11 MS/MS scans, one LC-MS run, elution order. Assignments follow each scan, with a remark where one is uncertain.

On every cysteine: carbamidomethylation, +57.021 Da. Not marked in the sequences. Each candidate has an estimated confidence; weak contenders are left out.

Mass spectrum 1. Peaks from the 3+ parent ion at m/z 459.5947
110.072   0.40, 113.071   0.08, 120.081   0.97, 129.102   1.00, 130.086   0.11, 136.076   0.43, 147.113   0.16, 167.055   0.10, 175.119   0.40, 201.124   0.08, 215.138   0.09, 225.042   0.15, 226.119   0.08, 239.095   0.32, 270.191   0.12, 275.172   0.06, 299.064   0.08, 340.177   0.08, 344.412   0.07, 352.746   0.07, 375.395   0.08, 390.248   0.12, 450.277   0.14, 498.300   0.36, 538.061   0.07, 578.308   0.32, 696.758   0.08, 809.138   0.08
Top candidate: IRVELSTGMSRK
Certainty: 95%
Other contenders: none
Mods: none
Monoisotopic mass: 1375.7606 Da
Explained intensity: 37%
Fragment assignments:
110.072   0.40 "none", 113.071   0.08 "none", 120.081   0.97 "none", 129.102   1.00 "y1-H2O", 130.086   0.11 "y1-NH3", 136.076   0.43 "none", 147.113   0.16 "y1", 167.055   0.10 "none", 175.119   0.40 "none", 201.124   0.08 "none", 215.138   0.09 "none", 225.042   0.15 "none", 226.119   0.08 "none", 239.095   0.32 "none", 270.191   0.12 "b2", 275.172   0.06 "none", 299.064   0.08 "none", 340.177   0.08 "y6 2+", 344.412   0.07 "none", 352.746   0.07 "none", 375.395   0.08 "none", 390.248   0.12 "y3", 450.277   0.14 "none", 498.300   0.36 "b4", 538.061   0.07 "none", 578.308   0.32 "y5", 696.758   0.08 "none", 809.138   0.08 "none"

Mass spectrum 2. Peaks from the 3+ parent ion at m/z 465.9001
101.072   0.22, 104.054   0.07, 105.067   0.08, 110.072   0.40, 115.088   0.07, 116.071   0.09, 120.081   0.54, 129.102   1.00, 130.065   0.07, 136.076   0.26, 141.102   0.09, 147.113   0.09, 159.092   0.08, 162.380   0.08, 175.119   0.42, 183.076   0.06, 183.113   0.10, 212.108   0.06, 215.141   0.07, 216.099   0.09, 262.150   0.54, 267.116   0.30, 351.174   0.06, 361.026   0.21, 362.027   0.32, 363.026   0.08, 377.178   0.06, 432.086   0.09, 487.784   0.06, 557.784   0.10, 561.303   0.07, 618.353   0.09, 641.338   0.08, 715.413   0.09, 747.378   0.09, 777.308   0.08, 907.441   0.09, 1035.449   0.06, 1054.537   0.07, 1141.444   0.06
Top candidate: INNFSSDIKDSR
Certainty: 80%
Other contenders: none
Fragment assignments:
101.072   0.22 "none", 104.054   0.07 "none", 105.067   0.08 "none", 110.072   0.40 "none", 115.088   0.07 "none", 116.071   0.09 "none", 120.081   0.54 "imm(F)", 129.102   1.00 "none", 130.065   0.07 "none", 136.076   0.26 "none", 141.102   0.09 "none", 147.113   0.09 "none", 159.092   0.08 "none", 162.380   0.08 "none", 175.119   0.42 "y1", 183.076   0.06 "none", 183.113   0.10 "none", 212.108   0.06 "none", 215.141   0.07 "none", 216.099   0.09 "none", 262.150   0.54 "y2", 267.116   0.30 "none", 351.174   0.06 "none", 361.026   0.21 "none", 362.027   0.32 "none", 363.026   0.08 "none", 377.178   0.06 "y3", 432.086   0.09 "none", 487.784   0.06 "none", 557.784   0.10 "none", 561.303   0.07 "none", 618.353   0.09 "y5", 641.338   0.08 "none", 715.413   0.09 "none", 747.378   0.09 "none", 777.308   0.08 "none", 907.441   0.09 "y8", 1035.449   0.06 "none", 1054.537   0.07 "y9", 1141.444   0.06 "none"

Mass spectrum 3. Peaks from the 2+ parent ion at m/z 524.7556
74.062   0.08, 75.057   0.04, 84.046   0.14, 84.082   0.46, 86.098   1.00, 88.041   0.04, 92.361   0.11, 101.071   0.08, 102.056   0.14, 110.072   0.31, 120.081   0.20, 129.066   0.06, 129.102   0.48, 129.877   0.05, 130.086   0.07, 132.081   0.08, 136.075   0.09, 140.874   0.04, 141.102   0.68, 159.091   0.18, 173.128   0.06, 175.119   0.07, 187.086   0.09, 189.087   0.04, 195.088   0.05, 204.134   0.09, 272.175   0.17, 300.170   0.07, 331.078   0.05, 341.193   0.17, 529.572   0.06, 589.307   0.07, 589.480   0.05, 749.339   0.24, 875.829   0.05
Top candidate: LWCTFHGK
Certainty: 70%
Other contenders: none
Fragment assignments:
74.062   0.08 "none", 75.057   0.04 "none", 84.046   0.14 "none", 84.082   0.46 "imm(K-NH3)", 86.098   1.00 "imm(L/I)", 88.041   0.04 "none", 92.361   0.11 "none", 101.071   0.08 "none", 102.056   0.14 "none", 110.072   0.31 "imm(H)", 120.081   0.20 "imm(F)", 129.066   0.06 "none", 129.102   0.48 "y1-H2O", 129.877   0.05 "none", 130.086   0.07 "y1-NH3", 132.081   0.08 "none", 136.075   0.09 "none", 140.874   0.04 "none", 141.102   0.68 "none", 159.091   0.18 "imm(W)", 173.128   0.06 "none", 175.119   0.07 "none", 187.086   0.09 "none", 189.087   0.04 "none", 195.088   0.05 "internal HG", 204.134   0.09 "y2", 272.175   0.17 "a2", 300.170   0.07 "b2", 331.078   0.05 "none", 341.193   0.17 "y3", 529.572   0.06 "none", 589.307   0.07 "y5", 589.480   0.05 "none", 749.339   0.24 "y6", 875.829   0.05 "none"

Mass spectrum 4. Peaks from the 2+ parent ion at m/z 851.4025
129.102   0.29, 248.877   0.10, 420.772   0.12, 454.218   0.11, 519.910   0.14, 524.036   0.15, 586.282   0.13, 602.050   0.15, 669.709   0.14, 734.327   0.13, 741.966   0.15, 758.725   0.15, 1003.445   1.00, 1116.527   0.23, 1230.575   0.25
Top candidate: SPSTVNIGPASMPGACR
Certainty: 60%
Other contenders: none
Fragment assignments:
129.102   0.29 "none", 248.877   0.10 "none", 420.772   0.12 "none", 454.218   0.11 "none", 519.910   0.14 "none", 524.036   0.15 "none", 586.282   0.13 "b6", 602.050   0.15 "none", 669.709   0.14 "none", 734.327   0.13 "none", 741.966   0.15 "none", 758.725   0.15 "none", 1003.445   1.00 "y10", 1116.527   0.23 "y11", 1230.575   0.25 "y12"

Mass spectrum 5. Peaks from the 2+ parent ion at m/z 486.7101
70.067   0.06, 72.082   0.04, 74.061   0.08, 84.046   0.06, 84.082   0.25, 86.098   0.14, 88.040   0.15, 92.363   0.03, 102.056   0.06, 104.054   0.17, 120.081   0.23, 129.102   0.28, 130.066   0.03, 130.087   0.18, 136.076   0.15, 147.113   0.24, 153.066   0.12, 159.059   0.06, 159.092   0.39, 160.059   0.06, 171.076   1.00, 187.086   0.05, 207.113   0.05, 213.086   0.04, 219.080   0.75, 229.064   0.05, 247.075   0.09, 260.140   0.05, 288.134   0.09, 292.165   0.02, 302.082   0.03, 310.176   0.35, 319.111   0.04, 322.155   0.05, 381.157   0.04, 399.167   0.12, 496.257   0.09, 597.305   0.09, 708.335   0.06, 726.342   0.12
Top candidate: DMETWYK
Certainty: 95%
Other contenders: none
Mods: none
Monoisotopic mass: 971.4059 Da
Explained intensity: 63%
Fragment assignments:
70.067   0.06 "none", 72.082   0.04 "none", 74.061   0.08 "imm(T)", 84.046   0.06 "imm(E-H2O)", 84.082   0.25 "imm(K-NH3)", 86.098   0.14 "none", 88.040   0.15 "a1", 92.363   0.03 "none", 102.056   0.06 "imm(E)", 104.054   0.17 "imm(M)", 120.081   0.23 "none", 129.102   0.28 "y1-H2O", 130.066   0.03 "none", 130.087   0.18 "y1-NH3", 136.076   0.15 "imm(Y)", 147.113   0.24 "y1", 153.066   0.12 "none", 159.059   0.06 "none", 159.092   0.39 "imm(W)", 160.059   0.06 "none", 171.076   1.00 "none", 187.086   0.05 "none", 207.113   0.05 "none", 213.086   0.04 "none", 219.080   0.75 "a2", 229.064   0.05 "b2-H2O", 247.075   0.09 "b2", 260.140   0.05 "internal TW-CO", 288.134   0.09 "internal TW", 292.165   0.02 "y2-H2O", 302.082   0.03 "none", 310.176   0.35 "y2", 319.111   0.04 "none", 322.155   0.05 "none", 381.157   0.04 "none", 399.167   0.12 "none", 496.257   0.09 "y3", 597.305   0.09 "y4", 708.335   0.06 "y5-H2O", 726.342   0.12 "y5"

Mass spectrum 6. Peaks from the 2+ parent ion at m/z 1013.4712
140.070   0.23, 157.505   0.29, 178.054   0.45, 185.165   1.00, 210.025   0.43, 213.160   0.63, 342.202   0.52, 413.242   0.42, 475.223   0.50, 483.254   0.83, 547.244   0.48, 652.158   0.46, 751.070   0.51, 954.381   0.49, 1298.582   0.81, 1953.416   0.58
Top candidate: VIEAADEPAADKPDEPMDI
Certainty: 90%
Other contenders: none
Mods: none
Monoisotopic mass: 2024.9249 Da
Explained intensity: 54%
From protein: Proteasome subunit alpha type (PSA1, B5X959)
Fragment assignments:
140.070   0.23 "none", 157.505   0.29 "none", 178.054   0.45 "none", 185.165   1.00 "a2", 210.025   0.43 "none", 213.160   0.63 "b2", 342.202   0.52 "b3", 413.242   0.42 "b4", 475.223   0.50 "y4", 483.254   0.83 "internal PAADK", 547.244   0.48 "none", 652.158   0.46 "none", 751.070   0.51 "none", 954.381   0.49 "none", 1298.582   0.81 "y12", 1953.416   0.58 "none"

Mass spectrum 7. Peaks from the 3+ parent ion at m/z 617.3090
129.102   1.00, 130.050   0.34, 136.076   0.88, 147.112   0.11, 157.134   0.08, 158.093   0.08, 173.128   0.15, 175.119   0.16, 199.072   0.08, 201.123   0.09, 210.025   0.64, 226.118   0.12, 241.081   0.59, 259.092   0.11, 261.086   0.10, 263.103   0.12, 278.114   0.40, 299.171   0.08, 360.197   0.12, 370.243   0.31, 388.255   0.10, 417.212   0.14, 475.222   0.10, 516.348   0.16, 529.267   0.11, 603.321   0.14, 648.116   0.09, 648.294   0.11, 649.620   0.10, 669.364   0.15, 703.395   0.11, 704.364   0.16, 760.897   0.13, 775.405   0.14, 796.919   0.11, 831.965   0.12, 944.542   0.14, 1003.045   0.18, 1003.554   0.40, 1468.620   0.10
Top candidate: (ac)-SEADFDKAAEEVKQLK
Certainty: 95%
Other contenders: none
Mods: acetylation on the N-terminus
Monoisotopic mass: 1848.9105 Da
Explained intensity: 37%
From protein: Acyl-CoA-binding protein (ACBP, B5XDW0)
Fragment assignments:
129.102   1.00 "y1-H2O", 130.050   0.34 "b1", 136.076   0.88 "none", 147.112   0.11 "y1", 157.134   0.08 "none", 158.093   0.08 "none", 173.128   0.15 "none", 175.119   0.16 "none", 199.072   0.08 "none", 201.123   0.09 "none", 210.025   0.64 "none", 226.118   0.12 "none", 241.081   0.59 "b2-H2O", 259.092   0.11 "b2", 261.086   0.10 "none", 263.103   0.12 "none", 278.114   0.40 "none", 299.171   0.08 "none", 360.197   0.12 "none", 370.243   0.31 "y3-H2O", 388.255   0.10 "y3", 417.212   0.14 "none", 475.222   0.10 "none", 516.348   0.16 "y4", 529.267   0.11 "none", 603.321   0.14 "none", 648.116   0.09 "none", 648.294   0.11 "none", 649.620   0.10 "none", 669.364   0.15 "none", 703.395   0.11 "y12 2+", 704.364   0.16 "none", 760.897   0.13 "y13 2+", 775.405   0.14 "none", 796.919   0.11 "none", 831.965   0.12 "none", 944.542   0.14 "y8", 1003.045   0.18 "none", 1003.554   0.40 "none", 1468.620   0.10 "none"

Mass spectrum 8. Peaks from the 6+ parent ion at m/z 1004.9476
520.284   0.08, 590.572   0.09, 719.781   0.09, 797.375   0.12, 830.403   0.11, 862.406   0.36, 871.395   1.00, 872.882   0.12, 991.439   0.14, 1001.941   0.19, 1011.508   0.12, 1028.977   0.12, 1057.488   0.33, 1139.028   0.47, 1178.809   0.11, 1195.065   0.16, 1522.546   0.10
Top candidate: unknown

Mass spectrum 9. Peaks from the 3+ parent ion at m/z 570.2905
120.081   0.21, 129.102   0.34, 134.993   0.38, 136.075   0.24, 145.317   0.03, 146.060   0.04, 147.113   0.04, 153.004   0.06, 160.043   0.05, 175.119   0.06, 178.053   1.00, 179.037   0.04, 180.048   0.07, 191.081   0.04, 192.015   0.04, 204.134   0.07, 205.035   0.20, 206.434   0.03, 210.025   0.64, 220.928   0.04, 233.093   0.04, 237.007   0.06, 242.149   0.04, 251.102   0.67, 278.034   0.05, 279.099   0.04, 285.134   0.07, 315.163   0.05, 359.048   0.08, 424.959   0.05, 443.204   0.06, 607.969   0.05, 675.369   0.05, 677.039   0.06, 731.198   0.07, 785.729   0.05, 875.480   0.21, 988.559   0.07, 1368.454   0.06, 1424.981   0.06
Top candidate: DYSAFHLSITELQGK
Certainty: 90%
Other contenders: none
Mods: none
Monoisotopic mass: 1707.8468 Da
Explained intensity: 37%
From protein: Keratin, type I cytoskeletal 13 (LOC106600816, A0A1S3R829)
Fragment assignments:
120.081   0.21 "imm(F)", 129.102   0.34 "y1-H2O", 134.993   0.38 "none", 136.075   0.24 "imm(Y)", 145.317   0.03 "none", 146.060   0.04 "none", 147.113   0.04 "y1", 153.004   0.06 "none", 160.043   0.05 "none", 175.119   0.06 "none", 178.053   1.00 "none", 179.037   0.04 "none", 180.048   0.07 "none", 191.081   0.04 "none", 192.015   0.04 "none", 204.134   0.07 "y2", 205.035   0.20 "none", 206.434   0.03 "none", 210.025   0.64 "none", 220.928   0.04 "none", 233.093   0.04 "none", 237.007   0.06 "none", 242.149   0.04 "none", 251.102   0.67 "a2", 278.034   0.05 "none", 279.099   0.04 "b2", 285.134   0.07 "none", 315.163   0.05 "y3-NH3", 359.048   0.08 "none", 424.959   0.05 "none", 443.204   0.06 "internal SAFH", 607.969   0.05 "none", 675.369   0.05 "y6", 677.039   0.06 "none", 731.198   0.07 "none", 785.729   0.05 "none", 875.480   0.21 "y8", 988.559   0.07 "y9", 1368.454   0.06 "none", 1424.981   0.06 "none"

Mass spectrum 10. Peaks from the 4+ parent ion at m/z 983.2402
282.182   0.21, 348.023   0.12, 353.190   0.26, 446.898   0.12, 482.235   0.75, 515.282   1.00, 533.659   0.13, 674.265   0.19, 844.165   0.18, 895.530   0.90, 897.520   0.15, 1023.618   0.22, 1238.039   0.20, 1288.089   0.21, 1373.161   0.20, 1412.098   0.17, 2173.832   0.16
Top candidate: no peptide assigned

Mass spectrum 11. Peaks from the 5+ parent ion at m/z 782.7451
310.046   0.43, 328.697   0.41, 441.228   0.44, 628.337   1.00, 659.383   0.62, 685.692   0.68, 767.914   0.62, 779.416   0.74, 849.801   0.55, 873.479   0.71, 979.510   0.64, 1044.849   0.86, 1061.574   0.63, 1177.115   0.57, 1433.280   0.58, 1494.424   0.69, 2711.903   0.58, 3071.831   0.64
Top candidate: not identified

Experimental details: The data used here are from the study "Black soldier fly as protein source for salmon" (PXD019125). Sample origin: Salmo salar. The study tested how diets with graded levels of black soldier fly larvae meal or paste, replacing part of the protein of a fishmeal and plant protein control diet, affect gut health, immune response and the skin mucus proteome of pre-smolt Atlantic salmon. Seven diets (two controls, three larvae meal levels, two larvae paste levels) were fed to triplicate tanks for seven weeks, and skin mucus from three fish per diet was analysed by label-free proteomics. Conditions of this sample: material: skin mucus; time: 7 weeks of feeding. Proteins were cut into peptides with trypsin. Acquisition: HCD on Q Exactive.